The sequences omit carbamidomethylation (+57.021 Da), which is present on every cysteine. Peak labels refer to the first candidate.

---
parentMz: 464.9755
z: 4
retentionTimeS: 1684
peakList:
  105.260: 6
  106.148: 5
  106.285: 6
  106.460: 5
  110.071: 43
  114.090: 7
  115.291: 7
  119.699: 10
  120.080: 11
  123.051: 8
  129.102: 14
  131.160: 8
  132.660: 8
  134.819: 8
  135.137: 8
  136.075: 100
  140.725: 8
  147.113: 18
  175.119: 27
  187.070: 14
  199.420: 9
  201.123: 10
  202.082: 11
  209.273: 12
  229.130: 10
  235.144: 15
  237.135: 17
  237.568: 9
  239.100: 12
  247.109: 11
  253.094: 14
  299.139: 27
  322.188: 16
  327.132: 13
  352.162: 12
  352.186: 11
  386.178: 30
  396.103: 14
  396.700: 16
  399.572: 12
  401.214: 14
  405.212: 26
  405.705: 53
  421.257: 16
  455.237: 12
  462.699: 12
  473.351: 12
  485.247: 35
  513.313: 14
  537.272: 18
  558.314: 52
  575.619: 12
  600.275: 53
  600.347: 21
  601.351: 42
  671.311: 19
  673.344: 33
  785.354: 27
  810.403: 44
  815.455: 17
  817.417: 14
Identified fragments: 175.119 = y1 +R | 322.188 = y2 +F | 421.257 = y3 +V | 558.314 = y4 +H | 673.344 = y5 +N[Deamidated] | 810.403 = y6 +H | 405.705 = y6(2+) | 455.237 = y7(2+) +V | 386.178 = b3 +DNR | 485.247 = b4 +V | 600.275 = b5 +D | 671.311 = b6 +A | 785.354 = b7 +N | 202.082 = a2 | 187.070 = internal-DA | 237.135 = internal-VH | 253.094 = internal-HN[Deamidated] | 352.162 = internal-VHN[Deamidated] | 110.071 = immonium H | 120.080 = immonium F | 136.075 = immonium Y
Potential peptides: {"DNRVDANYVHN[Deamidated]HVFR": "99%"}
Mods: deamidation on N11
Calculated monoisotopic mass: 1855.8714 Da
Precursor error: +0.8 ppm
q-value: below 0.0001
Precursor neutral mass: 1855.873 Da
Stretches of unproven order: D1-R3

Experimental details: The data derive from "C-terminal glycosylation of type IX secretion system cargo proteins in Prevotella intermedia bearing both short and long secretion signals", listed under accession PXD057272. The sample comes from Prevotella intermedia ATCC 25611 = DSM 20706. Sample details: strain: ATCC 25611; medium: brain-heart infusion and tryptic soy broth with hemin, vitamin K and cysteine; time: 24 h growth. Digest: trypsin. The mass spectrometer was Orbitrap Fusion Lumos.